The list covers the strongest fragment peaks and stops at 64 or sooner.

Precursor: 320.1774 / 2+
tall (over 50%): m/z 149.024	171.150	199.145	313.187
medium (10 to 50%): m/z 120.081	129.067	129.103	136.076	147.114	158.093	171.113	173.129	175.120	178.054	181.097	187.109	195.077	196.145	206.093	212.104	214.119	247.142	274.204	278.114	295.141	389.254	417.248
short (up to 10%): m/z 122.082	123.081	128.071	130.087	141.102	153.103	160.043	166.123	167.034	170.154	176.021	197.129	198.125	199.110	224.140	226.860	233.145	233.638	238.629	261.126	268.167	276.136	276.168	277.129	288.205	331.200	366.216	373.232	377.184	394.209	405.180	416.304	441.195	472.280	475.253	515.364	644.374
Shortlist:
1. LGAAPNP (0.60)
Fragment ions:
313.19	b4
171.11	b2
212.10	y2-H2O
153.10	b2-H2O
224.14	b3-H2O

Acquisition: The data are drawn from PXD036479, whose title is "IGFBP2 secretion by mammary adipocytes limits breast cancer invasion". Taxon: Homo sapiens. Sample details: material: conditioned medium; extract: GFP-trap immunoprecipitation after DTBP cross-linking. Peptides were produced with trypsin as the protease. Instrument: Q Exactive HF, HCD.